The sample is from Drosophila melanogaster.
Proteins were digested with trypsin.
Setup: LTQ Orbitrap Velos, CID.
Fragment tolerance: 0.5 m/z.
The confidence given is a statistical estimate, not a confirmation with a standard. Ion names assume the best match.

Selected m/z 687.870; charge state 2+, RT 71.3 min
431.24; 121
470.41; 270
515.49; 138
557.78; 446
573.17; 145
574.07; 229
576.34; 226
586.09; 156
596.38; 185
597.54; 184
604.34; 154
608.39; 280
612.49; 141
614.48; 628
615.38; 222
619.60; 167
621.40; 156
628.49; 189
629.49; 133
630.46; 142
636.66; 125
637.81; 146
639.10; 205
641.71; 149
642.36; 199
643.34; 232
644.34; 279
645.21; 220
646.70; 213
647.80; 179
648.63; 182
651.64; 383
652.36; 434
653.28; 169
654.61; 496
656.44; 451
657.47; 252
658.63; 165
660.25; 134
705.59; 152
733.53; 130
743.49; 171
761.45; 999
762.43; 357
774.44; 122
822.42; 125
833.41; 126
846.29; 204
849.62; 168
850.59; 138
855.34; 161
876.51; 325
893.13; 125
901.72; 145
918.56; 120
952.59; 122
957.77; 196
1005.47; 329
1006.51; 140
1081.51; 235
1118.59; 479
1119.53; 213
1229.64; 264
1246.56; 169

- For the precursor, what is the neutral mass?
  (m/z − 1.00728) × 2 = 1373.725 Da.

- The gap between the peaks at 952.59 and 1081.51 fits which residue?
  With a residue mass of 129.04, glutamate (E) matches the gap of 128.92.

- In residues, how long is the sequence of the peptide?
  11 residues.

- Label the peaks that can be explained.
  761.45 is y6 | 876.51 is y7 +D | 1005.47 is y8 +E | 1118.59 is y9 +L | 1246.56 is y10 +Q | 614.48 is b5 | 952.59 is b8 +PIQ | 1081.51 is b9 +E | 1229.64 is y10-NH3 | 596.38 is b5-H2O | 615.38 is b5+i | 762.43 is y6+i | 1006.51 is y8+i | 1119.53 is y9+i

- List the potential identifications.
  KQLEDPIQEFK, probability 0.99

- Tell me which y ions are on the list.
  y6, y7, y8, y9 and y10.

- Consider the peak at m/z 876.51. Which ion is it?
  At m/z 876.51 the ion is y7, which denotes the last 7 residues (DPIQEFK), charge 1+.

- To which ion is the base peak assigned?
  At m/z 761.45: y6, corresponding to the last 6 residues (PIQEFK), charge 1+.